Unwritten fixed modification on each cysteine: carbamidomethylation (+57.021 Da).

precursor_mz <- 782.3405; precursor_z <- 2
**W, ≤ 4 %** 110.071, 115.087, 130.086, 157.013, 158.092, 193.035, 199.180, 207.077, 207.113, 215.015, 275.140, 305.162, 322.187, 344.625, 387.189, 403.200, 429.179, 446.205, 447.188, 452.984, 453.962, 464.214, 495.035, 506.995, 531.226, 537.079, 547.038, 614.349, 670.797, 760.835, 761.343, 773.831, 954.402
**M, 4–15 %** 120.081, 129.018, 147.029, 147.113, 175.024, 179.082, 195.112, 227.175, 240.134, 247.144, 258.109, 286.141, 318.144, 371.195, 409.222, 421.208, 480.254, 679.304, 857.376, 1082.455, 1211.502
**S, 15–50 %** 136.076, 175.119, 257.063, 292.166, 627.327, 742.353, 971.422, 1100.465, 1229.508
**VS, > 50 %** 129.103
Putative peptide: [Carbamyl]-YKEENDDFASFR
Assignment confidence: high, 99%
Alternatives: n/a
Modified residues: carbamylation on the N-terminus | Formula: C68H94N18O25 | Calculated monoisotopic mass: 1562.6638 Da | Precursor mass error: +1.7 ppm | Explained intensity: 51% | From protein: Histidine-rich glycoprotein (HRG, P04196) | Protein positions: 165-176 | Taxon: Homo sapiens | Order not fixed by the main ion series: none
Peak identities:
| m/z | ion |
|---|---|
| 120.081 | immonium F |
| 136.076 | immonium Y |
| 158.092 | y(1)-17 |
| 175.119 | y(1) |
| 179.082 | a(1) |
| 207.077 | b(1) |
| 305.162 | y(2)-17 |
| 318.144 | b(2)-17 |
| 322.187 | y(2) |
| 387.189 | int(KEE) |
| 409.222 | y(3) |
| 446.205 | b(3)-18 |
| 447.188 | b(3)-17 |
| 464.214 | b(3) |
| 480.254 | y(4) |
| 627.327 | y(5) |
| 670.797 | y(11)-17(2+) |
| 679.304 | y(11)(2+) |
| 742.353 | y(6) |
| 773.831 | precursor-17(2+) |
| 857.376 | y(7) |
| 954.402 | y(8)-17 |
| 971.422 | y(8) |
| 1082.455 | y(9)-18 |
| 1100.465 | y(9) |
| 1211.502 | y(10)-18 |
| 1229.508 | y(10) |

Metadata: Organism: Homo sapiens. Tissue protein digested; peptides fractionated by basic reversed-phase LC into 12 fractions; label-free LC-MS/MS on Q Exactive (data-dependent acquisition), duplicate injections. Sample details: material: lung tissue; clinical group: adjacent non-tumor lung; method: label-free LC-MS/MS, Q Exactive, basic reversed-phase fractionation; fraction: bRPLC fraction 01. The digesting enzyme was trypsin. Fragmented using HCD.